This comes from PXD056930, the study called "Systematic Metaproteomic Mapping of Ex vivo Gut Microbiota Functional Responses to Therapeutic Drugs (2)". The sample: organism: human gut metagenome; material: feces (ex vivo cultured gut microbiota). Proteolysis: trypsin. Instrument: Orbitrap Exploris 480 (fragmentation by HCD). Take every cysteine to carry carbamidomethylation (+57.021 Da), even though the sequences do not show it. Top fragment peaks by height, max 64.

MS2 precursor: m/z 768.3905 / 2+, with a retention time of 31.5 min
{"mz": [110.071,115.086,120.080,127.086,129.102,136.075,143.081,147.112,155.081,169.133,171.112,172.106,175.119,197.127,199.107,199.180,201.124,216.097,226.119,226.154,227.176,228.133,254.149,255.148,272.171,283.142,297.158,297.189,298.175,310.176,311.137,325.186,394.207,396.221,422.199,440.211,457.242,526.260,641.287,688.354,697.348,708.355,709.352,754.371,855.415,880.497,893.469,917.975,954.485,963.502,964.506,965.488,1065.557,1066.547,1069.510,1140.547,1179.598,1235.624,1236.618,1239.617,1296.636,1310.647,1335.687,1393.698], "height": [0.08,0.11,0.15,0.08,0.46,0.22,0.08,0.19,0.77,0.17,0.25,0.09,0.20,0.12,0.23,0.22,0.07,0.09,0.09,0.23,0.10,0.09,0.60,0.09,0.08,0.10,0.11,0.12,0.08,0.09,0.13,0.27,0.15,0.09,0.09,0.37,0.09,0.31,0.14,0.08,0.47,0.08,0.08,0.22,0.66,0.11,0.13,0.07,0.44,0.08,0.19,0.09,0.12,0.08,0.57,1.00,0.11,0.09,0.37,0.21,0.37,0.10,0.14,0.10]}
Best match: AAPGVADVTLDYSTR - 99%
Calculated mass: 1534.7627 Da; Error: +2.4 ppm; Backbone bonds with an ion: 11 of 14; Residues the ladder does not order: Y12-T14
Fragment matches: a2+ 115.086, internal-PG-CO 127.086, Y immonium 136.075, b2+ 143.081, internal-PG 155.081, internal-VA 171.112, y1+ 175.119, internal-VT 201.124, internal-APG 226.119, internal-GVA 228.133, internal-PGV 254.149, b4+ 297.158, internal-APGV 325.186, b5+ 396.221, internal-PGVAD 440.211, y4+ 526.260, y5+ 641.287, y13++ 697.348, y6+ 754.371, y7+ 855.415, y8+ 954.485, y9+ 1069.510, y10+ 1140.547, y11+ 1239.617, y12+ 1296.636, y13+ 1393.698